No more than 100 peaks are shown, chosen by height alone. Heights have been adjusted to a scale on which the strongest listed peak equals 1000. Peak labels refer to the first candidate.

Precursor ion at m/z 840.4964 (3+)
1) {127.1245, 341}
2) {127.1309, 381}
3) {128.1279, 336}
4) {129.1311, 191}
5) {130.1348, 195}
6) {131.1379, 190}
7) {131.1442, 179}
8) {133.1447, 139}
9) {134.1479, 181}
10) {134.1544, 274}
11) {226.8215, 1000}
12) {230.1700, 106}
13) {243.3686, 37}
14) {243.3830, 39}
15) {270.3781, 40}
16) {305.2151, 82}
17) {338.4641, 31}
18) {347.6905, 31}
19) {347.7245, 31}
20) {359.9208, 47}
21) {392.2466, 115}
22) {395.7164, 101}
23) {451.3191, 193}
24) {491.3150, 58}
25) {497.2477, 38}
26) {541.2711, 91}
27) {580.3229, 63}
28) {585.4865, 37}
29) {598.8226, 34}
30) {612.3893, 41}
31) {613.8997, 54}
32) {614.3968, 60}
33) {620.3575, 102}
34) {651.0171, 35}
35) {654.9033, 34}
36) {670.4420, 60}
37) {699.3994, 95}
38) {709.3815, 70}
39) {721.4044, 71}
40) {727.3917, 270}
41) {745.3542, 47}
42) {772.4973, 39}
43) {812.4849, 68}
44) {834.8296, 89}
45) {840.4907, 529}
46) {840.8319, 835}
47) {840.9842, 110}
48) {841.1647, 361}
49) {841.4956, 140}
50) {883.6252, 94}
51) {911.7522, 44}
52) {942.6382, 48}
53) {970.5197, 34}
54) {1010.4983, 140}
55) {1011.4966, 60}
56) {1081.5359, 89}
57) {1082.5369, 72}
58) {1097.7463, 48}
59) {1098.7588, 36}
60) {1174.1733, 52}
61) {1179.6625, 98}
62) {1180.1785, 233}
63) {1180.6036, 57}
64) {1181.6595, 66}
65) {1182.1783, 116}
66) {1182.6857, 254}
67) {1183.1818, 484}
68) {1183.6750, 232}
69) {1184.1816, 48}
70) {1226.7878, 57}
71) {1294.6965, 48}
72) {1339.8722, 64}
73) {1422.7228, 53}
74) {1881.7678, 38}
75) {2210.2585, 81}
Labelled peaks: 451.3191 y1, 883.6252 y2, 1097.7463 y4, 1226.7878 y5, 613.8997 y5++, 1339.8722 y6, 670.4420 y6++, 392.2466 b1, 491.3150 b2, 620.3575 b3, 721.4044 b4, 1010.4983 b7, 1081.5359 b8, 1180.6036 b9, 1422.7228 b11, 834.8296 parent-NH3+++, 840.4907 parent+++, 305.2151 cleaved tag, 127.1245 reporter, 127.1309 reporter, 128.1279 reporter, 129.1311 reporter, 130.1348 reporter, 131.1379 reporter, 131.1442 reporter, 133.1447 reporter, 134.1479 reporter, 134.1544 reporter, 614.3968 y5++ isotope, 840.8319 parent+++ isotope, 841.1647 parent+++ 2nd isotope, 841.4956 parent+++ 3rd isotope, 1011.4966 b7 isotope, 1082.5369 b8 isotope, 1098.7588 y4 isotope
Best match: [TMTpro]-SVETSSDAVIETLK[TMTpro]K[TMTpro] (firm, 99%)
Modified residues: a TMTpro tag on the N-terminus, a TMTpro tag on K14 and a TMTpro tag on K15; Elemental formula: C92[13C]21H194N20[15N]6O36; Theoretical neutral mass: 2518.4676 Da; Bond coverage: 11 of 14; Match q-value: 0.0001; Source protein: Putative DNA protection during starvation or oxydative stress transcription regulator protein (dps, Q6MJZ6); Protein positions: 20-34; Protein's organism: Bdellovibrio bacteriovorus; Order not shown by the fragments: S5-D7, T12-L13

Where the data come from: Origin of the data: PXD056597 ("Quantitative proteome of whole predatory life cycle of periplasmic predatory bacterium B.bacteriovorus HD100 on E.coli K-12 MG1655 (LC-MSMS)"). Species sampled: Bdellovibrio bacteriovorus HD100. Experimental condition: strain: HD100 and K-12 MG1655; material: cell pellet; genotype: wild type; medium: Ca/HEPES buffer. Proteins were proteolysed with trypsin. Instrument of acquisition: Orbitrap Fusion Lumos.